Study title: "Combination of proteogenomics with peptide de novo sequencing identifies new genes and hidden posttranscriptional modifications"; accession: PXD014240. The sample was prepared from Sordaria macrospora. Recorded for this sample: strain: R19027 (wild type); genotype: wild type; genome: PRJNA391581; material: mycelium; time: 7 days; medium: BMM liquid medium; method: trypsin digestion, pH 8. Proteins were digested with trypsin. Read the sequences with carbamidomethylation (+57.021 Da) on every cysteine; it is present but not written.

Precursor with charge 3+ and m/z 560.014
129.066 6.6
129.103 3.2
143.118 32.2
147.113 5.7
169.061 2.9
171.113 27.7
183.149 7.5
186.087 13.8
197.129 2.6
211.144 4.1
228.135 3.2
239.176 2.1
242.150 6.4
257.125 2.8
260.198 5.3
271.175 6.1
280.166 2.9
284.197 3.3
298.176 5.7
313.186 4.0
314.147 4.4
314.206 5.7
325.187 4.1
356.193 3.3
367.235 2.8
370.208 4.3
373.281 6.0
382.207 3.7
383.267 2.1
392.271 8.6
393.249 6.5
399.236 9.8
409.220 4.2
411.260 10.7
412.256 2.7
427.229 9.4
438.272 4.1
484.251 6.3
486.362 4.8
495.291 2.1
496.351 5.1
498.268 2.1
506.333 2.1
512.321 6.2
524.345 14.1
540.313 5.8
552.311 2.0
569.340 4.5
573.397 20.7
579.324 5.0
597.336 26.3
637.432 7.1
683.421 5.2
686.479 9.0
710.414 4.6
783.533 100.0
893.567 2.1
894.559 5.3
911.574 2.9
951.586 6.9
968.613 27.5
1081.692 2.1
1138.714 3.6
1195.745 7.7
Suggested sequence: AVLGAAGGIGQPLSLLLK - 0.99
Elemental formula: C77H136N20O21; Taxon: Sordaria macrospora; Stretches of unproven order: A1-V2, G4-A5, G10-Q11
Fragment annotation:
783.53,y7
143.12,a2
171.11,b2
968.61,y9
597.34,b8
573.40,y5
524.35,int(PLSLL)
186.09,int(GQ)
411.26,int(PLSL)
686.48,y6
392.27,y7^2+
1195.75,y12
183.15,int(PL-28)
637.43,int(PLSLLL)
951.59,y9-17
129.07,int(GA)
242.15,int(LGA)
512.32,a7
373.28,y3
540.31,b7
314.21,int(LSL)
298.18,int(PLS)
147.11,y1
260.20,y2
894.56,y8-17
579.32,b8-18
486.36,y4
710.41,b9
569.34,a8
211.14,int(PL)
313.19,int(LGAA)
1138.71,y11
284.20,b3
356.19,int(GIGQ)
228.14,int(GGI)
129.10,y1-18
280.17,int(PLS-18)
257.13,int(GAAG)
412.26,b5
1081.69,y10
383.27,y7-18^2+